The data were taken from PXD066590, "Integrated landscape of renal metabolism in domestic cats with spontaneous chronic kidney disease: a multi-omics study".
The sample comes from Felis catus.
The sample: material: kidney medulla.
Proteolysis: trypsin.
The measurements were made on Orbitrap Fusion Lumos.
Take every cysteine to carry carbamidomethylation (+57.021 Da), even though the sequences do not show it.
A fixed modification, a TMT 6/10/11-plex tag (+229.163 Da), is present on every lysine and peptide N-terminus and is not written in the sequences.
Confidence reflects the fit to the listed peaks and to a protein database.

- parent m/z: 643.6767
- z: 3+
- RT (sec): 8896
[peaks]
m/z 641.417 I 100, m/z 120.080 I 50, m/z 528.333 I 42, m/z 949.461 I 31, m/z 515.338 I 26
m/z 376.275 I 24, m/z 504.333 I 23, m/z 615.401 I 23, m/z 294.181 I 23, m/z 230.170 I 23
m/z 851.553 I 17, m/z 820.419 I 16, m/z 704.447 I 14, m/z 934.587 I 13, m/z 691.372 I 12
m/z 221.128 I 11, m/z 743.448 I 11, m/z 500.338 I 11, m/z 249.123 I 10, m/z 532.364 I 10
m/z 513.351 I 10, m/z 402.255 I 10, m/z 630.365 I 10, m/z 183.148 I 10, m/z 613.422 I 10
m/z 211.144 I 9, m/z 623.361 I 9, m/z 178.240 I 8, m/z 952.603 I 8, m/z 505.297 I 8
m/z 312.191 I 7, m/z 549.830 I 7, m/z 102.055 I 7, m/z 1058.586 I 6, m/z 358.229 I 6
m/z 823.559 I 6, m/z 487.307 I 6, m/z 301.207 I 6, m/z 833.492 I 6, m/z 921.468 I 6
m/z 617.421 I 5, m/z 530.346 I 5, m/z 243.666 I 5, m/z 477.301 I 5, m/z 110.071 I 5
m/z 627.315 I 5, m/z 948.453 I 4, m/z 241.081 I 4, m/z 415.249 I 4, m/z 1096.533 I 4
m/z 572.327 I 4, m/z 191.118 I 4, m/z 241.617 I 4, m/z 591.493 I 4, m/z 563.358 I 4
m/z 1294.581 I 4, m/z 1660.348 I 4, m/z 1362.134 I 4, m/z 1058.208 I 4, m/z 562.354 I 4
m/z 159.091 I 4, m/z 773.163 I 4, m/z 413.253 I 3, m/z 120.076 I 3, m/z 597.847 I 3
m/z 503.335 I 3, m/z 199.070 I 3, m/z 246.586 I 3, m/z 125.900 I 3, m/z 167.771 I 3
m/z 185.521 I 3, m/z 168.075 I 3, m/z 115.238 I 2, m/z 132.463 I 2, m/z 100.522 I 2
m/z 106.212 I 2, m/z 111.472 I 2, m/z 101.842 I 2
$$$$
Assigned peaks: imm E (102.055), imm F (120.080), imm W (159.091), whole tag (230.170), b1 (301.207), b2 (358.229), y1 (376.275), a3 (477.301), y2-NH3 (487.307), y2 (504.333), b3 (505.297), y3 (617.421), b4 (691.372), y4 (704.447), b5 (820.419), y5 (833.492), a6 (921.468), b6 (949.461), b7 (1096.533)
Possible sequences:
- AGFWEEFESLQK (confidence 99%)
Mods: only the fixed ones
Molecular formula: C85[13C]8H135N17[15N]2O25
Calculated monoisotopic mass: 1928.0086 Da
Precursor mass error: -0.1 ppm
Intensity explained: 33%
Source protein: Tyrosine-protein phosphatase non-receptor type (PTPN6, A0ABI7YN24)
Organism: Felis catus
Order not fixed by the main ion series: none